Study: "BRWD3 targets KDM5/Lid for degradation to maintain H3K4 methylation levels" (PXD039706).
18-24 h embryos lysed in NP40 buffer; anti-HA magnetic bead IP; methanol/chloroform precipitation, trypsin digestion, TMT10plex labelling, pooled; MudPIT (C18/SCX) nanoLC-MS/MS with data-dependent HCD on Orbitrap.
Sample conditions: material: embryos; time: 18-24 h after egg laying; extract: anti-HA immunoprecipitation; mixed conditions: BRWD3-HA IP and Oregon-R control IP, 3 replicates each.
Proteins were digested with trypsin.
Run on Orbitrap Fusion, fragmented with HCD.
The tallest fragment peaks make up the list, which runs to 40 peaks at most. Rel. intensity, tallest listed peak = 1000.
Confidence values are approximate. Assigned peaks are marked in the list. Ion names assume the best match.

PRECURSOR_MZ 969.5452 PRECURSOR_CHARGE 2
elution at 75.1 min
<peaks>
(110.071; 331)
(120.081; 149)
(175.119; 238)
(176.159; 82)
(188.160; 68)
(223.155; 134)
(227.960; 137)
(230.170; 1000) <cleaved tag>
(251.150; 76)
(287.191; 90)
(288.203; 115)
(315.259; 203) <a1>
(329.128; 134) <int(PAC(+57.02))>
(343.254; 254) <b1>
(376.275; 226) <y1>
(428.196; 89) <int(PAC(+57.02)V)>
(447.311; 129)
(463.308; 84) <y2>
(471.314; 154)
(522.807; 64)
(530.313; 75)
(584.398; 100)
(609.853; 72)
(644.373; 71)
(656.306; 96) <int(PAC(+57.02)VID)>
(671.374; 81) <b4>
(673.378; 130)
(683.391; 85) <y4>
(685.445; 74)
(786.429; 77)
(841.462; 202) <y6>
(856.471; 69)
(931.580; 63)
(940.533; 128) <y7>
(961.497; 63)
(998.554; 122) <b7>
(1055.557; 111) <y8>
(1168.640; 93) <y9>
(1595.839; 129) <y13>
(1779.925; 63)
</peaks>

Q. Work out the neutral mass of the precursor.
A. Using (m/z − 1.00728) × 2, the mass is 1937.076 Da.

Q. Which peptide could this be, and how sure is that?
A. (+229.16)-LPAC(+57.02)VIDVGTGYSK(+229.16)
Reliability: 99%
Could also be: none